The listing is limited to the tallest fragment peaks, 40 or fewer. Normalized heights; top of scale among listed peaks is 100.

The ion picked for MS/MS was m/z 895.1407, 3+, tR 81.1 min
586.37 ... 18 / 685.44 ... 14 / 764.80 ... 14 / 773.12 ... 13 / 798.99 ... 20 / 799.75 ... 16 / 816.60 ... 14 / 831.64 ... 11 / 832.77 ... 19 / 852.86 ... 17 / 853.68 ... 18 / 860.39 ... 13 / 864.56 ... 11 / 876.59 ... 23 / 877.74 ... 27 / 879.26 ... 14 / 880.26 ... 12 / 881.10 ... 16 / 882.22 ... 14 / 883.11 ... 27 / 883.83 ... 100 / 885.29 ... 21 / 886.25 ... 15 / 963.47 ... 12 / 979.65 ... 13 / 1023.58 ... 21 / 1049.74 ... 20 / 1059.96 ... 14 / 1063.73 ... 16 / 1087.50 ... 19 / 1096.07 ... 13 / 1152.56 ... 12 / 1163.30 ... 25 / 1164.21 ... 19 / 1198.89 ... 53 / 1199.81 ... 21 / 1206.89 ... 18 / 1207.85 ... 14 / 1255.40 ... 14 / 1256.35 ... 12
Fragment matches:
586.37	y5
685.44	y6 +V
816.60	y7 +M
979.65	y8 +Y
1206.89	y22 2+
1023.58	b11
1152.56	b12 +E
852.86	b17 2+
1163.30	b22 2+
1198.89	b23 2+ +A
1255.40	b24 2+ +L
Possible identities: {"GLTPISAAQALEYSSNTYMVQVALR": "very likely, 90%"}
Calculated mass: 2682.3687 Da
Precursor mass error: +11.8 ppm
Cleavages seen: 10 of 24
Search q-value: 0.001
Residues the ladder does not order: G1-T3, P4-L11, Y13-T17, Q21-V22

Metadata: Organisms in this study: Streptococcus agalactiae FSL S3-026 and Streptococcus dysgalactiae subsp. equisimilis SK1249. The protein sample was treated with trypsin for digestion. Fragment tolerance: 0.5 m/z.